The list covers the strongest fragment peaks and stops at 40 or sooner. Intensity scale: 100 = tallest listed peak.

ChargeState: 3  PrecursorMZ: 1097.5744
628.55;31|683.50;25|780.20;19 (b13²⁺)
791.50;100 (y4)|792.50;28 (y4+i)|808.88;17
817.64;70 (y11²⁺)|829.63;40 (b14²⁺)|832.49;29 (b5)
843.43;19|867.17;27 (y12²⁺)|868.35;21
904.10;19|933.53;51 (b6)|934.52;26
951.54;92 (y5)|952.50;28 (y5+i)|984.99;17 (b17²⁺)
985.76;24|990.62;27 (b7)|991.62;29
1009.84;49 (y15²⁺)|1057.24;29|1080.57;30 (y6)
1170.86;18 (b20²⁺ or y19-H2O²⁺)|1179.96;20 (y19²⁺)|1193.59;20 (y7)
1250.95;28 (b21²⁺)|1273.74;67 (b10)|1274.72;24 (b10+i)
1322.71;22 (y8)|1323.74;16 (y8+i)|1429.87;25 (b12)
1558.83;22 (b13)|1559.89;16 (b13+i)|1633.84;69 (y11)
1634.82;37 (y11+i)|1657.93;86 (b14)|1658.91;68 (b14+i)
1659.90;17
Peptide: [+304.2071]-LEGDLTGPSVGVEVPDVELEC[+57.0215]PD[+57.0215]AK[+304.2071] (confidence 70%)
Observed mass: 3289.701 Da

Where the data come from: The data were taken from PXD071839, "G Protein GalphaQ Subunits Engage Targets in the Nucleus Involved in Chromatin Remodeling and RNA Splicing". Organism: Homo sapiens. The sample: strain: HEK293A; material: cells; extract: streptavidin pulldown of biotinylated proteins; multiplexed conditions: Galphaq(Q209L)-TurboID, Galphaq(wild type)-TurboID, TurboID-CaaX control. The peptides result from digestion with trypsin. Fragment spectra were generated by CID and measured on Orbitrap Fusion. Low-resolution MS/MS; allow 0.5 m/z on fragment masses.